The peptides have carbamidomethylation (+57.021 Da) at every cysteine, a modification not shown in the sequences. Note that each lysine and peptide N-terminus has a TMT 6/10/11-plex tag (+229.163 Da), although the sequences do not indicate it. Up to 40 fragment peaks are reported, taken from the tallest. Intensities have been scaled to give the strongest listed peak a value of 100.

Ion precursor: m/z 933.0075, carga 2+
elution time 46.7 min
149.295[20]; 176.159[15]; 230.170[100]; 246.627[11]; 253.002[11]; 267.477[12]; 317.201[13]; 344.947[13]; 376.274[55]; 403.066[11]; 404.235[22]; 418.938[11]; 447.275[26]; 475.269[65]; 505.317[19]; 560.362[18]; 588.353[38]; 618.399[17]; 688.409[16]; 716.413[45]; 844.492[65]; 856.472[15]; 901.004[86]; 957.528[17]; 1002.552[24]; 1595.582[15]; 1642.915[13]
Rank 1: SSAIQM[Oxidation]GTPELEK
Estimated confidence: secure
Molecular formula: C74[13C]8H139N17[15N]2O27S; Calculated monoisotopic mass: 1864.0018 Da; Explained intensity: 75%; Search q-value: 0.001; From protein: A-kinase anchor protein 5 (Akap5, D3YVF0); Neutral mass: 1864.000 Da; Order not shown by the fragments: M6-T8, P9-E10
Fragment ions:
149.295[20] "?"; 176.159[15] "?"; 230.170[100] "cleaved tag"; 246.627[11] "?"; 253.002[11] "?"; 267.477[12] "?"; 317.201[13] "b1"; 344.947[13] "?"; 376.274[55] "y1"; 403.066[11] "?"; 404.235[22] "b2"; 418.938[11] "?"; 447.275[26] "a3"; 475.269[65] "b3"; 505.317[19] "y2"; 560.362[18] "a4"; 588.353[38] "b4"; 618.399[17] "y3"; 688.409[16] "?"; 716.413[45] "b5"; 844.492[65] "y5"; 856.472[15] "b7-CH4SO"; 901.004[86] "precursor-CH4SO^2"; 957.528[17] "?"; 1002.552[24] "?"; 1595.582[15] "?"; 1642.915[13] "?"

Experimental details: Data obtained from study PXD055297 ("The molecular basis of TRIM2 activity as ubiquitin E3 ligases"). The study covers Homo sapiens and Mus musculus. The sample: method: TMT isobaric labelling, high pH reversed-phase fractionation, nanoLC-MS/MS DDA; fraction: fraction 11. The proteins underwent trypsin digestion. Ion dissociation was performed by HCD.